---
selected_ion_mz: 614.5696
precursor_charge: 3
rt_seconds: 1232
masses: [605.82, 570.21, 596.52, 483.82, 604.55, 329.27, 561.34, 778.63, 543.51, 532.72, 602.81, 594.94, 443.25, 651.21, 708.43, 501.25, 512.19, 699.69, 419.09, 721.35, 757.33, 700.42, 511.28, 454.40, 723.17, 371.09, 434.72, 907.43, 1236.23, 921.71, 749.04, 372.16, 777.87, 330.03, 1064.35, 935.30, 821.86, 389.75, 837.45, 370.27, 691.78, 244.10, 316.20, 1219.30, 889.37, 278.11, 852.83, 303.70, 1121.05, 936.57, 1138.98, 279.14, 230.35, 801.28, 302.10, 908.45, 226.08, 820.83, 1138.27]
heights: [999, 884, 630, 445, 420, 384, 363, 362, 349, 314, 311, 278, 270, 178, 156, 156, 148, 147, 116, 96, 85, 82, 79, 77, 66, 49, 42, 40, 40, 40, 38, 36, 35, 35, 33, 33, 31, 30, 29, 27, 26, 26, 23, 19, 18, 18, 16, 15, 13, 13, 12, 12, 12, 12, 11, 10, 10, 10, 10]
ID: (tmt)-AS(ph)GS(ph)ENEGDYNPGR [99%]
Mods: a TMT 6/10/11-plex tag on the N-terminus, phosphorylation on S2 and phosphorylation on S4
Elemental formula: C65[13C]4H107N20[15N]O34P2
Calculated monoisotopic mass: 1840.6869 Da
Cleavages seen: 7 of 13
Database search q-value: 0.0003
Observed mass: 1840.687 Da
Peaks accounted for: y3 329.27 | b2-H3PO4 370.27 | y7++ 389.75 | b6-H3PO4++ 419.09 | y4 443.25 | y8++ 454.40 | b7-H3PO4++ 483.82 | y9++ 511.28 | b8-H3PO4++ 512.19 | b7++ 532.72 | b8++ 561.34 | b9-H3PO4++ 570.21 | b10-H3PO4++ 651.21 | b10++ 700.42 | b11-H3PO4++ 708.43 | y6 721.35 | b5-H3PO4 723.17 | y7 778.63 | b6-H3PO4 837.45 | y8 907.43 | y8 13C 908.45 | b6 935.30 | b7 1064.35 | b9 1236.23

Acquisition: Species of origin: Homo sapiens. RIPA lysis, FASP trypsin/LysC digestion, TMT10-plex labelling, TiO2 and Fe-NTA phosphopeptide enrichment, basic pH RP fractionation into 18 super-fractions, nanoLC C18, Orbitrap Fusion Lumos SPS-MS3. Experimental condition: strain: ALL-5 primary acute lymphoblastic leukemia cells; material: cells (G1 phase, elutriated); health: acute lymphoblastic leukemia; medium: Iscove's Modified Dulbecco's Medium with supplements; extract: phosphopeptide enriched (TiO2 and Fe-NTA). The proteins had been digested by trypsin. Source instrument: Orbitrap Fusion Lumos. Fragment m/z values are accurate only to about 0.5.